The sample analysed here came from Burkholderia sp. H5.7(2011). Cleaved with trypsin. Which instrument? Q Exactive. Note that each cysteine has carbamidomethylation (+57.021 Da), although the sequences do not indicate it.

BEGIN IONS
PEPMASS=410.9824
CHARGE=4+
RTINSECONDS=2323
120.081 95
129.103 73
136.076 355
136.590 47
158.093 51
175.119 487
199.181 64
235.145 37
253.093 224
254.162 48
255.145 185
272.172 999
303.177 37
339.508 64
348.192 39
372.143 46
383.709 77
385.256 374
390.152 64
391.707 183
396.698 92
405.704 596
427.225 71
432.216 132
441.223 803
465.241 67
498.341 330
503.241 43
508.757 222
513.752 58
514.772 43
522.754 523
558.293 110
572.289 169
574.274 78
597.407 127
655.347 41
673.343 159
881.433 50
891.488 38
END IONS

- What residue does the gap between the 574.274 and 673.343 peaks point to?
  Between the peaks lies a gap of 99.069, matching valine (V), for which the residue mass is 99.068.

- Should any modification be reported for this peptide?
  No modifications to list.

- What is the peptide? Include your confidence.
  #1 DHHLAVHAYVLLPR | 0.99

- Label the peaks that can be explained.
  y2+ (272.172); b8++ (441.223); b7++ (405.704); b9++ (522.754); y1+ (175.119); y3+ (385.256); imm(Y) (136.076); y4+ (498.341); b2+ (253.093); y2-NH3+ (255.145); b10++ (572.289); b6+ (673.343); b8-H2O++ (432.216); y5+ (597.407); b7-H2O++ (396.698); b5+ (574.274); b3+ (390.152); b9-H2O++ (513.752); y1-NH3+ (158.093); b8+ (881.433); y2-H2O+ (254.162); y2++ (136.590); b3-H2O+ (372.143); b4+ (503.241)

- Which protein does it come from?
  Transposase (WI38_27675, A0A117YC94, Burkholderia ubonensis), residues 46 to 59 (not unique: other genes encoding it, 2).

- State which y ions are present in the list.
  y1, y2, y3, y4 and y5.